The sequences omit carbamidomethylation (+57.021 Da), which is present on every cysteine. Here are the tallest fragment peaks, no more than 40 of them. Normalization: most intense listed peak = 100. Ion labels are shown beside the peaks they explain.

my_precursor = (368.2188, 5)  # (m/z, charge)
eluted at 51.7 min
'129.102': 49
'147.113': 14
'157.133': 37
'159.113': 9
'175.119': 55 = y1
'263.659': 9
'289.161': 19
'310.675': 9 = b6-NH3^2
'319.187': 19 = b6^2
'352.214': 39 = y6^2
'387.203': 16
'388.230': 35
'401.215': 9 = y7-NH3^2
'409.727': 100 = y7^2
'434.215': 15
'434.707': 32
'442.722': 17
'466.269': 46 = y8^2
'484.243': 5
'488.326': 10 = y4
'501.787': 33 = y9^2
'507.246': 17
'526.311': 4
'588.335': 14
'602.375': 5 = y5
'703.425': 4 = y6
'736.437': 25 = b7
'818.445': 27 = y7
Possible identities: {"VKPNTPVVAIDTNGKKR": "98%"}
Mods: none; Chemical formula: C80H141N25O24; Precursor error: -0.3 ppm; Share of listed intensity explained: 57%; Backbone bonds with an ion: 9 of 16; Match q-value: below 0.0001; Organism: Pseudomonas putida; Neutral mass: 1836.058 Da; Stretches of unproven order: V1-P6, G14-K16

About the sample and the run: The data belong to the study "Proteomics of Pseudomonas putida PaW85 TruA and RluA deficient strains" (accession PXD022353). Origin (species): Pseudomonas putida KT2440. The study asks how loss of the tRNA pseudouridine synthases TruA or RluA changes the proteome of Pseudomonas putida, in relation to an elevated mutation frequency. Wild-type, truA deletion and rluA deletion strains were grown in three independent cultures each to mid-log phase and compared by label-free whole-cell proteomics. Conditions of this sample: strain: PaW85 (KT2440 isogenic); material: whole cells; genotype: rluA deletion; medium: M9 glucose + casamino acids; time: mid-log phase. Cleaved with trypsin. MS used: LTQ Orbitrap XL.